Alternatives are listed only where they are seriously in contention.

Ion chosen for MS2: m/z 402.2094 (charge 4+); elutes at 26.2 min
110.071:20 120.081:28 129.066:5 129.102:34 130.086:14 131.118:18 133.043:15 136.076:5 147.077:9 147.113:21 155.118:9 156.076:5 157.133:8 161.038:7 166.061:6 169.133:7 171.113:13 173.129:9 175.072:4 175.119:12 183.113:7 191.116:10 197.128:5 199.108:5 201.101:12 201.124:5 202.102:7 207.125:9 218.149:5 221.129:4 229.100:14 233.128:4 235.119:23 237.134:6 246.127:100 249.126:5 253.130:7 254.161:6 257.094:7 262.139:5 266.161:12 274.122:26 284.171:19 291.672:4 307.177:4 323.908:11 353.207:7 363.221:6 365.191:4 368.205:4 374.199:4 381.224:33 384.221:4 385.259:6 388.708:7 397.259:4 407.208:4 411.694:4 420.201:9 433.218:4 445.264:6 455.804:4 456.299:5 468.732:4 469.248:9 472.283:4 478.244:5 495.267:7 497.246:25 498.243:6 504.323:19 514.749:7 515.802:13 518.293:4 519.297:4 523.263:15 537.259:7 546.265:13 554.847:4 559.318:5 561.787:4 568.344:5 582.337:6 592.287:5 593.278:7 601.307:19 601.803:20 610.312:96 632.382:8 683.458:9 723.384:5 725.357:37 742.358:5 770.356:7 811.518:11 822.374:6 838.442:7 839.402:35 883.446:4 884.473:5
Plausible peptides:
  LC(+57.02)LPRNELDNPHK: 99%
Chemical formula: C68H112N22O21S
Calculated monoisotopic mass: 1604.8093 Da
Precursor mass error: -0.5 ppm
Backbone bonds with an ion: 9 of 12
Precursor neutral mass: 1604.808 Da
Assignments: imm(H) (110.071), y_1-18 (129.102), y_1-17 (130.086), imm(C(cam)) (133.043), y_1 (147.113), y_3(2+) (191.116), a_2 (246.127), y_2-18 (266.161), b_2 (274.122), y_2 (284.171), internal-PRN (368.205), y_3 (381.224), y_10(3+) (407.208), b_7-18(2+) (433.218), y_4-17 (478.244), y_4 (495.267), internal-PRNE (497.246), y_12(3+) (498.243), y_9(2+) (561.787), y_5-18 (592.287), y_10-18(2+) (601.307), y_10-17(2+) (601.803), y_10(2+) (610.312), y_6 (723.384), internal-PRNELD (725.357), b_7 (883.446)

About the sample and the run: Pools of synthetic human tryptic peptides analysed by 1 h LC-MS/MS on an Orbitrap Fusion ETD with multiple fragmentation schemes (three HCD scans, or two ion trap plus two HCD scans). The sample: run type: standard. How were the ions fragmented? By HCD. Sample: chemically synthesised peptides.